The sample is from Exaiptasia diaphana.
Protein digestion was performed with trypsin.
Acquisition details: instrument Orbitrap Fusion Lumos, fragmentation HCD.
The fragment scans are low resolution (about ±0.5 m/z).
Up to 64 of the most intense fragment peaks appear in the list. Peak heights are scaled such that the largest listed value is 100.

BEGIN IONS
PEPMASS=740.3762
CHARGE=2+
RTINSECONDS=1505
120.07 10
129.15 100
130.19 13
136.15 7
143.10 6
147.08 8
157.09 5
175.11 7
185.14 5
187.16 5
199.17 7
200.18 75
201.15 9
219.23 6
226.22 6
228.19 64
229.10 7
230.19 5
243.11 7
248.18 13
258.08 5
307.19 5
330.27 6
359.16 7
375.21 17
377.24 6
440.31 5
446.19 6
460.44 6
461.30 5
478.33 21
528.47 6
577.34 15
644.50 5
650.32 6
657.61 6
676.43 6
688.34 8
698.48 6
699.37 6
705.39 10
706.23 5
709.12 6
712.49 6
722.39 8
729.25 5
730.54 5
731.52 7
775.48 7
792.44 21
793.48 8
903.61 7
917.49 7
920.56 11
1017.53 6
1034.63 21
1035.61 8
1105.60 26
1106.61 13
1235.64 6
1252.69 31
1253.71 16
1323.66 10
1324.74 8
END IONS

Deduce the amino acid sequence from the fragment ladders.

The precursor, m/z 740.3762 with charge state 2+, has neutral mass 1478.738 Da.

Reading the y ions from the C-terminus, with water plus a proton (19.018) as the start:
y1 147.08: +128.06 = K/Q
y2 248.18: +101.10 = T
y3 377.24: +129.06 = E
y4 478.33: +101.09 = T
y5 577.34: +99.01 = V
y6 705.39: +128.05 = K/Q
y7 792.44: +87.05 = S
y8 920.56: +128.12 = K/Q
y9 1034.63: +114.07 = N
y10 1105.60: +70.97 = A
y11 1252.69: +147.09 = F
y12 1323.66: +70.97 = A
MH+ - last y ion: 156.09 = V with the terminal +57.02

From the N-terminus, the b series, with one proton (1.007) as its origin:
b1 157.09: +156.08 = V with the terminal +57.02
b2 228.19: +71.10 = A
b3 375.21: +147.02 = F
b4 446.19: +70.98 = A

For the matched peptide, [Carbamidomethyl]-VAFANQSQVTETK, the calculated mass is 1478.737 Da. The steps do not tell K from Q, so the letters chosen there are not shown by the ladders.

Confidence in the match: 90%
Peaks accounted for: 129.15 = a1 | 200.18 = a2 | 228.19 = b2 | 1252.69 = y11 | 1105.60 = y10 | 478.33 = y4 | 792.44 = y7 | 1034.63 = y9 | 375.21 = b3 | 1253.71 = y11 isotope | 577.34 = y5 | 248.18 = y2 | 1106.61 = y10 isotope | 920.56 = y8 | 120.07 = imm. F | 705.39 = y6 | 1323.66 = y12 | 147.08 = y1 | 793.48 = y7 isotope | 1035.61 = y9 isotope | 1324.74 = y12 isotope | 359.16 = y3-H2O | 731.52 = precursor-H2O++ | 446.19 = b4 | 1017.53 = y9-NH3 | 1235.64 = y11-NH3 | 377.24 = y3 | 157.09 = b1 | 706.23 = y6 isotope